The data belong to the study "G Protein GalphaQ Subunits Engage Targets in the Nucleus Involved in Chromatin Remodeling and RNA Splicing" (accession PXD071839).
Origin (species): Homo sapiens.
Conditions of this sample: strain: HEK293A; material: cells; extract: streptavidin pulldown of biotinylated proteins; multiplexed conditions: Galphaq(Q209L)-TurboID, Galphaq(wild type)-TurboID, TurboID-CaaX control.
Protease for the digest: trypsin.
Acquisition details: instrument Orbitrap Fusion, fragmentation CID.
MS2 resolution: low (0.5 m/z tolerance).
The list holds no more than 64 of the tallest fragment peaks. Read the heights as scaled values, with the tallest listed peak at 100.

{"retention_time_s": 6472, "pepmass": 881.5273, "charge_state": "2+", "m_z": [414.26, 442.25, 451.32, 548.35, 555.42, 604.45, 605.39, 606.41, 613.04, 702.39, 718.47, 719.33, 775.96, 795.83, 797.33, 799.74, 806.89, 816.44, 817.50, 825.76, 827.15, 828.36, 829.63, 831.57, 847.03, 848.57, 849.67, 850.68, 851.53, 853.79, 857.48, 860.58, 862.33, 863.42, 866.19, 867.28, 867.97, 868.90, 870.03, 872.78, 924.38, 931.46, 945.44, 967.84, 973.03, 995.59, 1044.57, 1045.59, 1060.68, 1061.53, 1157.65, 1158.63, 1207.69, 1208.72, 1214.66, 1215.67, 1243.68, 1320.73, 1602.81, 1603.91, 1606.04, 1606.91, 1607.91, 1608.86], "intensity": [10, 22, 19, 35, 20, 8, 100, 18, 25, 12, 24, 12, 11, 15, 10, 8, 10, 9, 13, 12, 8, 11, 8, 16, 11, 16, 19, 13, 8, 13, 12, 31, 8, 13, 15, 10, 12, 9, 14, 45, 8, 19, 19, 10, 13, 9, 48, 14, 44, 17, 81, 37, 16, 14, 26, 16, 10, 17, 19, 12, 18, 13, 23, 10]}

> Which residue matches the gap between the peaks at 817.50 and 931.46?
gap=113.96; residue=asparagine (N); residue mass=114.04

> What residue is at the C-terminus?
K, lysine.

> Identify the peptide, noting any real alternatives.
(tmtpro)-HIFENVIGPK(tmtpro), probability 0.99

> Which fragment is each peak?
451.32 y1
548.35 y2
605.39 y3
718.47 y4
817.50 y5
931.46 y6
1060.68 y7
1207.69 y8
604.45 y8++
1320.73 y9
442.25 b1
555.42 b2
702.39 b3
831.57 b4
945.44 b5
1044.57 b6
1157.65 b7
1214.66 b8
414.26 a1
872.78 prec-H2O++
606.41 y3 M+1
719.33 y4 M+1
1045.59 b6 M+1
1061.53 y7 M+1
1158.63 b7 M+1
1208.72 y8 M+1
1215.67 b8 M+1

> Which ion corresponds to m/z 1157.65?
The signal at m/z 1157.65 is annotated b7: the first 7 residues (HIFENVI), charge 1+.